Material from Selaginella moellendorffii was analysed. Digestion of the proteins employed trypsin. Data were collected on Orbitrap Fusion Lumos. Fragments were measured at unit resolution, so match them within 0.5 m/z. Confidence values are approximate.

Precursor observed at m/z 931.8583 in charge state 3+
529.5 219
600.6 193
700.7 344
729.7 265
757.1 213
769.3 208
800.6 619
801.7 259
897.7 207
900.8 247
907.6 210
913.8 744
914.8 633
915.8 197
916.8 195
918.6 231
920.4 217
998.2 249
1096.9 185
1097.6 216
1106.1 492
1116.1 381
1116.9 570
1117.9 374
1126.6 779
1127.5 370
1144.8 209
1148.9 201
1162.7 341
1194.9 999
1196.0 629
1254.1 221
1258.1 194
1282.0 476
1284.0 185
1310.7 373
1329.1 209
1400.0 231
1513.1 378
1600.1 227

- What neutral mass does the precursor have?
  The m/z less the proton mass (1.00728), all multiplied by 3, is 2792.553 Da.

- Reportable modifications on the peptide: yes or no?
  Modifications to report: none.

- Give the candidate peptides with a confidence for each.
  EEVLLTSSDAVLAALSPALLAEAQLLR (99%)

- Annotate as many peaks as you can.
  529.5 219 y4
600.6 193 y5
700.7 344 b14++
729.7 265 y6
757.1 213 b15++
769.3 208 y15++
800.6 619 y7 or b16++
801.7 259 ?
897.7 207 ?
900.8 247 ?
907.6 210 ?
913.8 744 y8
914.8 633 ?
915.8 197 ?
916.8 195 ?
918.6 231 ?
920.4 217 ?
998.2 249 ?
1096.9 185 y22-H2O++
1097.6 216 ?
1106.1 492 y22++
1116.1 381 ?
1116.9 570 ?
1117.9 374 ?
1126.6 779 ?
1127.5 370 ?
1144.8 209 b11
1148.9 201 ?
1162.7 341 ?
1194.9 999 y11
1196.0 629 y11 M+1
1254.1 221 b25++
1258.1 194 ?
1282.0 476 y12
1284.0 185 ?
1310.7 373 b26++
1329.1 209 b13
1400.0 231 b14
1513.1 378 b15
1600.1 227 b16

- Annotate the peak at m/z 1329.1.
  m/z 1329.1 represents b13, namely the first 13 residues (EEVLLTSSDAVLA), charge 1+.